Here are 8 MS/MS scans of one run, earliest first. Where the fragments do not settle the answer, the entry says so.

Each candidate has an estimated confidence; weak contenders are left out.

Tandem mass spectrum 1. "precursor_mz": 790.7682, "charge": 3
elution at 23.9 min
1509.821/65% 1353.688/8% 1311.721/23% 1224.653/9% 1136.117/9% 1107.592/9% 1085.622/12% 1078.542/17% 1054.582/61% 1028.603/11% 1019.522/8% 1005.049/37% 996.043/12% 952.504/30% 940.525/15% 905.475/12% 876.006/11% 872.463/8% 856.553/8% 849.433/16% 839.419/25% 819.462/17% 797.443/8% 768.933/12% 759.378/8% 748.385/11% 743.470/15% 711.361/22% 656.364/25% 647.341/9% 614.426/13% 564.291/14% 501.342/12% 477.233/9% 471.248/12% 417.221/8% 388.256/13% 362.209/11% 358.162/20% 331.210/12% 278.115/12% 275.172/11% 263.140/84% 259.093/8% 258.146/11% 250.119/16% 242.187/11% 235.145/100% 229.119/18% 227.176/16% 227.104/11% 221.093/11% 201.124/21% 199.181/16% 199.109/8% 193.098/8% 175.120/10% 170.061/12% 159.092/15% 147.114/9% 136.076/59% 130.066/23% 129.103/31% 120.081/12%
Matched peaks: y1 +K = 147.11 | y2 +Q = 275.17 | y3 +L = 388.26 | y4 +L = 501.34 | y5 +I = 614.43 | y6 +E = 743.47 | y7 +L = 856.55 | y8 +D(+57.02) = 1028.60 | y9 +G = 1085.62 | y11 +PE = 1311.72 | y11^2 = 656.36 | y13 +PT = 1509.82 | y14^2 +K = 819.46 | y15^2 +L = 876.01 | y16^2 +E = 940.53 | y17^2 +E = 1005.05 | y18^2 +V = 1054.58 | y19^2 +Y = 1136.12 | b2 +VY = 263.14 | b3 +V = 362.21 | y1-H2O = 129.10 | y2-NH3 = 258.15 | y17-H2O^2 = 996.04 | a2 = 235.15 | internal-PT = 199.11 | internal-IL-CO = 199.18 | internal-VE-CO = 201.12 | internal-PE = 227.10 | internal-IL = 227.18 | internal-VE = 229.12 | internal-LK = 242.19 | internal-EE = 259.09 | internal-VEE = 358.16 | internal-VEEL = 471.25 | Y immonium = 136.08
Best hit: VYVEELKPTPEGD(+57.02)LEILLQK
Certainty: 80%
Other possibilities: VYVEELKPTPE(+57.02)GDLEILLQK (5%)
Positional isomers that this scan does not fully resolve.
Protein: Beta-lactoglobulin (LGB, P02754); Protein positions: 57-76; Precursor neutral mass: 2369.283 Da

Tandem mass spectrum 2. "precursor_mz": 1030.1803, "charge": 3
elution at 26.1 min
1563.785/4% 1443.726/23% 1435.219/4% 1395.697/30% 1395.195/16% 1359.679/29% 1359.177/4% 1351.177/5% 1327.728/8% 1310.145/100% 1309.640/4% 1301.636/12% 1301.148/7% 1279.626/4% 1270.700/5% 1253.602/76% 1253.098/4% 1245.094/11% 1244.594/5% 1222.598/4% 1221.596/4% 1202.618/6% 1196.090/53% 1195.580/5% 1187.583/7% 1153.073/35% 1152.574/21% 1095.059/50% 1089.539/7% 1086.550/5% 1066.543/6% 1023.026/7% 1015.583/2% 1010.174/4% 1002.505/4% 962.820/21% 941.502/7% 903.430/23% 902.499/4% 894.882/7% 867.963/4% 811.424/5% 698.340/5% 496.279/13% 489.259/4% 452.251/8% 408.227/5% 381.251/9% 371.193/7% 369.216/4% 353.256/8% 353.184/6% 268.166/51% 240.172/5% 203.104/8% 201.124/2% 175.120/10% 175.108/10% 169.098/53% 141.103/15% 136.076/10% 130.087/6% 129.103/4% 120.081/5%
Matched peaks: y1 +R = 175.12 | y3 +WQ = 489.26 | y7 = 903.43 | y8 +V = 1002.51 | y9 +S = 1089.54 | y10 +L = 1202.62 | y13^2 +YNK(+14.02) = 811.42 | y14^2 +L = 867.96 | y15^2 +F = 941.50 | y16^2 +Y = 1023.03 | y17^2 +S = 1066.54 | y18^2 +G = 1095.06 | y19^2 +D = 1152.57 | y20^2 +S = 1196.09 | y21^2 +D = 1253.60 | y22^2 +L = 1310.15 | y23^2 +V = 1359.68 | y24^2 +A = 1395.20 | y25^2 +P = 1443.73 | y25^3 = 962.82 | b2 +TT = 203.10 | b4 +PA = 371.19 | y18-NH3^2 = 1086.55 | y20-NH3^2 = 1187.58 | y21-H2O^2 = 1244.59 | y21-NH3^2 = 1245.09 | y22-H2O^2 = 1301.15 | y22-NH3^2 = 1301.64 | y23-NH3^2 = 1351.18 | y25-NH3^2 = 1435.22 | b4-H2O = 353.18 | b5-H2O = 452.25 | a2 = 175.11 | internal-PA-CO = 141.10 | internal-PA = 169.10 | internal-LS = 201.12 | internal-PAV = 268.17 | internal-TPAV = 369.22 | internal-PAVL = 381.25 | internal-PAVLD = 496.28 | F immonium = 120.08 | Y immonium = 136.08 | y19^2 iso1 = 1153.07 | y24^2 iso1 = 1395.70
Best hit: TTPAVLDSDGSYFLYNK(+14.02)LSVPTSEWQR
Certainty: 85%
Other possibilities: none
Precursor neutral mass: 3087.519 Da

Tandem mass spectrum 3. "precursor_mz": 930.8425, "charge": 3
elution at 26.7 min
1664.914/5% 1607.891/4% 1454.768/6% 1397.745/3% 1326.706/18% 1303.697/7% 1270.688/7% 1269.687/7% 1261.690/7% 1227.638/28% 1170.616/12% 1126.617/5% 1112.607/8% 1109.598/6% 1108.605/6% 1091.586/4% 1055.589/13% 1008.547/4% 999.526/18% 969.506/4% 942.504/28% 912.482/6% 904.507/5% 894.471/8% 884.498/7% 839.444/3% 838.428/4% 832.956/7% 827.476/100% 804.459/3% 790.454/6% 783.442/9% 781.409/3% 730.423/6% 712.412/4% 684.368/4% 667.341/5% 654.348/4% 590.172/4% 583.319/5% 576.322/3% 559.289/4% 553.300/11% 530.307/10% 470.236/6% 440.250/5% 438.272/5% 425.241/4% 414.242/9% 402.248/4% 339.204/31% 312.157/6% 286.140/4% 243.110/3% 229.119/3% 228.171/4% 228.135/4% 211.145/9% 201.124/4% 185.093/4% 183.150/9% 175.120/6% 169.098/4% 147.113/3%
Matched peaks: y1 +R = 175.12 | y3 +QV = 402.25 | y4 +Q = 530.31 | y6 +SI = 730.42 | y7 +P = 827.48 | y7^2 = 414.24 | y8 +D = 942.50 | y9 +I = 1055.59 | y10 +D(+57.02) = 1227.64 | y11 +V = 1326.71 | y12 +Q = 1454.77 | y14 +PL = 1664.91 | y14^2 = 832.96 | b2 +EV = 229.12 | b8 = 912.48 | b10 +LT = 1126.62 | y6-H2O = 712.41 | b3-H2O = 312.16 | b4-H2O = 425.24 | b6-H2O = 667.34 | b8-H2O = 894.47 | b9-NH3 = 1008.55 | b10-H2O = 1108.61 | b10-NH3 = 1109.60 | a2 = 201.12 | internal-PL-CO = 183.15 | internal-PS = 185.09 | internal-PL = 211.15 | internal-IN = 228.14 | internal-NQ = 243.11 | internal-D(+57.02)I = 286.14 | internal-PLQ = 339.20 | internal-PLQV = 438.27 | internal-TPLQ = 440.25 | internal-INQN = 470.24
Best hit: EVTINQNLLTPLQVD(+57.02)IDPSIQQVR
Certainty: 55%
Other possibilities: EVTINQNLLTPLQVDID(+57.02)PSIQQVR (15%)
Positional isomers that this scan does not fully resolve.
Precursor neutral mass: 2789.506 Da

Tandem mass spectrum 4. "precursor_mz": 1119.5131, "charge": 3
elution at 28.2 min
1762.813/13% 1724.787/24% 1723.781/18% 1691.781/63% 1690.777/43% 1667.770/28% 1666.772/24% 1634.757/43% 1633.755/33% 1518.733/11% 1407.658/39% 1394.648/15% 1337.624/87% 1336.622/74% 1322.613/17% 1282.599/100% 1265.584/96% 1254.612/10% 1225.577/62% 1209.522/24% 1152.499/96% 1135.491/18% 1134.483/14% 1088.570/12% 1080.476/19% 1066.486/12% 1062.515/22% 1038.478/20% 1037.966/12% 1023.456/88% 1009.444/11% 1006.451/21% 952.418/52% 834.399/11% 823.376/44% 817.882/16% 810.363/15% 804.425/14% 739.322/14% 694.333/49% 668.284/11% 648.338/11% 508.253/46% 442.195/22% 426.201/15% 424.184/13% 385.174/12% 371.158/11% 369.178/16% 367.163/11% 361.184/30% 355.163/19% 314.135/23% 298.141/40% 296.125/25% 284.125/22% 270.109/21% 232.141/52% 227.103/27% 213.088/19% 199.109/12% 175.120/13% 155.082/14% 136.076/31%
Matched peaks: y1 +R = 175.12 | y2 +G = 232.14 | y3 +E = 361.18 | y4 +F = 508.25 | y5 +W = 694.33 | y6 +E = 823.38 | y7 +E = 952.42 | y8 +A = 1023.46 | y9 +E = 1152.50 | y10 +L = 1265.58 | y11 +A = 1336.62 | y12 +A = 1407.66 | y14 +PE = 1633.76 | y15 +G = 1690.78 | y19^2 = 1066.49 | b7 = 834.40 | b9 +DL = 1062.52 | b10 +Y = 1225.58 | b14 = 1666.77 | b15 +G = 1723.78 | y9-H2O = 1134.48 | y18-NH3^2 = 1009.44 | b2-NH3 = 199.11 | b3-NH3 = 314.14 | b19-NH3^2 = 1037.97 | internal-GP = 155.08 | internal-PE = 227.10 | internal-PD(+57.02) = 270.11 | internal-GPE = 284.13 | internal-PEA = 298.14 | internal-AGPE = 355.16 | internal-PEAA = 369.18 | internal-PD(+57.02)T = 371.16 | internal-PD(+57.02)TA = 442.20 | Y immonium = 136.08 | y9-H2O iso1 = 1135.49 | y11 iso1 = 1337.62 | y14 iso1 = 1634.76 | b14 iso1 = 1667.77 | y15 iso1 = 1691.78 | b15 iso1 = 1724.79
Best hit: KSDLFQDDLYPD(+57.02)TAGPEAALEAEEWFEGR
Certainty: 25%
Other possibilities: (+57.02)-KSDLFQDDLYPDTAGPEAALEAEEWFEGR (20%); KSD(+57.02)LFQDDLYPDTAGPEAALEAEEWFEGR (10%); K(+57.02)SDLFQDDLYPDTAGPEAALEAEEWFEGR (10%)
Positional isomers that this scan does not fully resolve.
Precursor neutral mass: 3355.517 Da

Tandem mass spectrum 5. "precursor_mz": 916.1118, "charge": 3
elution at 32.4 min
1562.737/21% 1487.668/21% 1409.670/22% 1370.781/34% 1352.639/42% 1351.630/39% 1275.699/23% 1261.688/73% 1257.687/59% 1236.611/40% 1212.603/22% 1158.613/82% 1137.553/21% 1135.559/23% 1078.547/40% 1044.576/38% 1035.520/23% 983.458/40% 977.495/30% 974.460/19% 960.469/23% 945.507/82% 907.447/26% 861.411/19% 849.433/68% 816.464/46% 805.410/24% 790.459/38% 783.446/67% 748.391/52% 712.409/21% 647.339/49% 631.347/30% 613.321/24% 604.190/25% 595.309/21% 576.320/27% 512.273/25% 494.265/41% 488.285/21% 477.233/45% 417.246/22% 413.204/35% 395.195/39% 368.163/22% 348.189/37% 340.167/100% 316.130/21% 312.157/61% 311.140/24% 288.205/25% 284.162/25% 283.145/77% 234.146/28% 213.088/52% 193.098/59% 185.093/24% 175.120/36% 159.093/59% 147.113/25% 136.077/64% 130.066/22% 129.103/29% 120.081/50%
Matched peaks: y1 +R = 175.12 | y2 +I = 288.21 | y3 +E = 417.25 | y8 = 960.47 | y17-NH3^2 = 983.46
Best hit: MSLSEKSGPNPPLC(+57.02)RMPC(+57.02)TANEIR at M+1
Certainty: 60%
Other possibilities: none
Precursor neutral mass: 2745.314 Da (M+1 peak)

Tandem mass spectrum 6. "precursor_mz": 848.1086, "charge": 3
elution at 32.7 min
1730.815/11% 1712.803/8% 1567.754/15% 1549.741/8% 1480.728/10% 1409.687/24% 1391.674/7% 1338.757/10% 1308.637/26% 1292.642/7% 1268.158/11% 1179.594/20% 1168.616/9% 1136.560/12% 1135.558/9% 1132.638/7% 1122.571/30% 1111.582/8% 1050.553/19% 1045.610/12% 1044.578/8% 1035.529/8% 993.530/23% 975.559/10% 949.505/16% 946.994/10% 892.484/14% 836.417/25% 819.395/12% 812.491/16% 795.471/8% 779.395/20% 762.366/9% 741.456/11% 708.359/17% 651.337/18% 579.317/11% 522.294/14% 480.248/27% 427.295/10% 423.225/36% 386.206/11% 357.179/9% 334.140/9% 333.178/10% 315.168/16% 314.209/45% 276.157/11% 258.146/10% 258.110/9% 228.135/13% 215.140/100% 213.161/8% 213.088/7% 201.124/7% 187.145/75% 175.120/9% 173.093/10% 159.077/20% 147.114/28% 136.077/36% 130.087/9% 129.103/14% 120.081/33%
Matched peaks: y1 +K = 147.11 | y2 +E = 276.16 | y3 +F = 423.23 | y4 +V = 522.29 | y5 +E(+57.02) = 708.36 | y6 +Q = 836.42 | y7 +L = 949.51 | y8 +T = 1050.55 | y9 +E = 1179.59 | y10 +E = 1308.64 | y11 +T = 1409.69 | y12 +A = 1480.73 | y13 +S = 1567.75 | y14 +Y = 1730.82 | b2 +TL = 215.14 | b3 +V = 314.21 | b4 +L = 427.30 | b7 +SNL = 741.46 | b8 +A = 812.49 | b9 +Y = 975.56 | y1-H2O = 129.10 | y1-NH3 = 130.09 | y2-H2O = 258.15 | y6-NH3 = 819.40 | y11-H2O = 1391.67 | y13-H2O = 1549.74 | y14-H2O = 1712.80 | b8-NH3 = 795.47 | b10-H2O = 1044.58 | a2 = 187.15 | internal-SA = 159.08 | internal-AT = 173.09 | internal-LS = 201.12 | internal-LV = 213.16 | internal-NL = 228.14 | internal-LSN = 315.17 | internal-SNLA = 386.21 | F immonium = 120.08 | Y immonium = 136.08
Best hit: TLVLSNLAYSATEETLQE(+57.02)VFEK
Certainty: 25%
Other possibilities: TLVLSNLAYSATEE(+57.02)TLQEVFEK (15%); TLVLSNLAYSATEETLQEVFE(+57.02)K (15%); TLVLSNLAYSATE(+57.02)ETLQEVFEK (15%)
Positional isomers that this scan does not fully resolve.
Precursor neutral mass: 2541.304 Da

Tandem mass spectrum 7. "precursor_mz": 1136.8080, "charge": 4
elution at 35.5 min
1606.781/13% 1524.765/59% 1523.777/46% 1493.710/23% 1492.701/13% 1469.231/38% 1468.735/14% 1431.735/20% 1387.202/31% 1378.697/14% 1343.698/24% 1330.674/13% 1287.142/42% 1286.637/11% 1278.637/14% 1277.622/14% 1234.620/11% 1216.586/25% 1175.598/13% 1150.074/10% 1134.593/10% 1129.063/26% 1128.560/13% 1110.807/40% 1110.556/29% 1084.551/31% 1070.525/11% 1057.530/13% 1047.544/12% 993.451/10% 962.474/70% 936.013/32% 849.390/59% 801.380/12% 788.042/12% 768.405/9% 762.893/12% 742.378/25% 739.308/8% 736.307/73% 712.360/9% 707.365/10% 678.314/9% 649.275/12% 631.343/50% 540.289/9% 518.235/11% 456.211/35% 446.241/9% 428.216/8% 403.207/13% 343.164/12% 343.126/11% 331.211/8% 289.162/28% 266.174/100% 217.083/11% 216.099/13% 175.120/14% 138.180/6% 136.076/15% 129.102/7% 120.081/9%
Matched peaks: y1 +R = 175.12 | y2 +N = 289.16 | y3 +N = 403.21 | y4 +D = 518.24 | y5 +M = 649.28 | y6 +S = 736.31 | y7 +L = 849.39 | y8 +I = 962.47 | y11 +TN(+0.98)V = 1277.62 | y13 +SE = 1493.71 | y14 +I = 1606.78 | b3 +LDN = 343.16 | b6 +LQQ = 712.36 | b10 = 1216.59 | F immonium = 120.08 | Y immonium = 136.08
Best hit: LDNLQQEIDFLTALYQAELSQM(+15.99)QTQISETN(+0.98)VILSMDNNR
Certainty: 50%
Other possibilities: LDNLQQEIDFLTALYQAELSQM(+15.99)QTQISETNVILSMDNNR at M+1 (10%)
A deamidated peptide is hard to tell from a heavier isotope of the unmodified one.
Precursor neutral mass: 4543.203 Da

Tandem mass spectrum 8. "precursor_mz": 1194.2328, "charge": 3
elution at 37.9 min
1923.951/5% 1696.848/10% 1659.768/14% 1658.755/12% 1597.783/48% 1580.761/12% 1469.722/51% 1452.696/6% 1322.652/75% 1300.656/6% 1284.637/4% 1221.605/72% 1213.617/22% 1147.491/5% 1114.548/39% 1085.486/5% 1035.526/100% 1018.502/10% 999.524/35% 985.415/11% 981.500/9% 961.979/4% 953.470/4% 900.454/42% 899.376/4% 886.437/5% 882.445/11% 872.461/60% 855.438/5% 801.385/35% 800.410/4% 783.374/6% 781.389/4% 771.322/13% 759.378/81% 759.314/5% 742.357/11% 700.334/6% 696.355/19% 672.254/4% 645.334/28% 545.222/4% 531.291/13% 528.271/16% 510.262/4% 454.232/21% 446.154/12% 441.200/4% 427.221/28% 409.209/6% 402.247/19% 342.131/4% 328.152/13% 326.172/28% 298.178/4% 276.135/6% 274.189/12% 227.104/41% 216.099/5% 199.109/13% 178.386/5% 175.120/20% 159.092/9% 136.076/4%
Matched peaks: y1 +R = 175.12 | y2 +V = 274.19 | y3 +Q = 402.25 | y4 +E = 531.29 | y5 +N = 645.33 | y6 +N = 759.38 | y7 +I = 872.46 | y8 +Y = 1035.53 | y9 +W = 1221.61 | y10 +T = 1322.65 | y11 +F = 1469.72 | y12 +Q = 1597.78 | y13 +V = 1696.85 | y15^2 +PE = 961.98 | b2 +TP = 199.11 | b3 +E = 328.15 | b4 +V = 427.22 | b5 +T = 528.27 | b7 +C(+71.04)V = 801.39 | b8 +V = 900.45 | b9 +V = 999.52 | b10 +D = 1114.55 | b11 +V = 1213.62 | b12 +S = 1300.66 | b15 +QDD = 1658.76 | y6-NH3 = 742.36 | y7-NH3 = 855.44 | y8-NH3 = 1018.50 | y11-NH3 = 1452.70 | y12-NH3 = 1580.76 | y15-NH3^2 = 953.47 | b4-H2O = 409.21 | b5-H2O = 510.26 | b7-H2O = 783.37 | b8-H2O = 882.45 | internal-SQ = 216.10 | internal-PE = 227.10 | internal-QF = 276.14 | internal-PEV = 326.17 | internal-DPE = 342.13 | internal-DPEV = 441.20 | internal-SQDD = 446.15 | internal-PEVQ = 454.23 | internal-PEVTC(+71.04)V = 700.33 | Y immonium = 136.08 | W immonium = 159.09 | b15 iso1 = 1659.77
Best hit: TPEVTC(+71.04)VVVDVSQDDPEVQFTWYINNEQVR
Certainty: 75%
Other possibilities: none
Precursor neutral mass: 3579.677 Da

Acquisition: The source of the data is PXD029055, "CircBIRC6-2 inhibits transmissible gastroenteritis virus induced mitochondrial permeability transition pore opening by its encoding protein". Source species: Sus scrofa domesticus. Proteins were digested with trypsin. Acquired on Orbitrap Fusion Lumos with HCD.